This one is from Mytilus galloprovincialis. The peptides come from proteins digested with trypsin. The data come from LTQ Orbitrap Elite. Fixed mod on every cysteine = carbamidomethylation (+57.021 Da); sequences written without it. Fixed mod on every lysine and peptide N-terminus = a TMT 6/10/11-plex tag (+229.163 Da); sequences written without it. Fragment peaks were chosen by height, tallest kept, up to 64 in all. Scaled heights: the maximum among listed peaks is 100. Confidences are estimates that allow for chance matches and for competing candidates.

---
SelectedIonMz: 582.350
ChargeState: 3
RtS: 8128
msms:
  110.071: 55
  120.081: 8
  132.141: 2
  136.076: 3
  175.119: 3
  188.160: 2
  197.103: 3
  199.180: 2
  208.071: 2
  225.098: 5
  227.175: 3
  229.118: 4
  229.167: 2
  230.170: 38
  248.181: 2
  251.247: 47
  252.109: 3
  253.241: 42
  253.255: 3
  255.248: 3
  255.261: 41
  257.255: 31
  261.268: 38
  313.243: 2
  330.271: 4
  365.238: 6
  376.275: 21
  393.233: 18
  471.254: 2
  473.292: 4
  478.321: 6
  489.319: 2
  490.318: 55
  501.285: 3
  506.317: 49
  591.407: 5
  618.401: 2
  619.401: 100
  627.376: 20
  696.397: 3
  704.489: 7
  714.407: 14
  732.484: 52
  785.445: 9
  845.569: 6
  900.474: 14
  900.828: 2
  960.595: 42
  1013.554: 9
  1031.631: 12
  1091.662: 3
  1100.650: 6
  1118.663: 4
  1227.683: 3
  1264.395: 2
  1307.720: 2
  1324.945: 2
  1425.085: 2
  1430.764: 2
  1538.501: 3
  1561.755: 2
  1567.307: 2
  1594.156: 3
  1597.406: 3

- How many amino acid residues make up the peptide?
  Peptide length = 11 residues.

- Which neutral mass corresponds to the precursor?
  1744.028 Da = 3 × (m/z − 1.00728).

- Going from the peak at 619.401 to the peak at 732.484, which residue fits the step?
  Peak-to-peak difference 113.083; matches leucine or isoleucine (L/I), residue mass 113.084.

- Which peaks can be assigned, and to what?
  376.275 = y1 +K, 490.318 = y2 +N, 627.376 = y3 +H, 714.407 = y4 +S, 785.445 = y5 +A, 900.474 = y6 +D, 1013.554 = y7 +L, 393.233 = b1 +Y, 506.317 = b2 +L, 619.401 = b3 +L, 732.484 = b4 +I, 845.569 = b5 +L, 960.595 = b6 +D, 1031.631 = b7 +A, 1118.663 = b8 +S, 473.292 = y2-NH3, 696.397 = y4-H2O, 1100.650 = b8-H2O, 365.238 = a1, 478.321 = a2, 591.407 = a3, 704.489 = a4, 197.103 = int. SH-CO, 199.180 = int. LL-CO, 225.098 = int. SH, 227.175 = int. LL, 229.118 = int. LD, 252.109 = int. HN, 110.071 = immonium H, 136.076 = immonium Y, 230.170 = whole tag

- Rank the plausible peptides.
  YLLILDASHNK [very strong]

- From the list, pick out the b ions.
  b1, b2, b3, b4, b5, b6, b7 and b8.

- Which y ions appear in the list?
  y1, y2, y3, y4, y5, y6 and y7.

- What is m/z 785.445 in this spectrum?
  It is y5 at m/z 785.445: the last 5 residues (ASHNK), charge 1+.

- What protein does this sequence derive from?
  Guanylate kinase-like domain-containing protein (MGAL_10B047624, A0A8B6F3U8), residues 149 to 159; number of other genes with the same peptide: 1.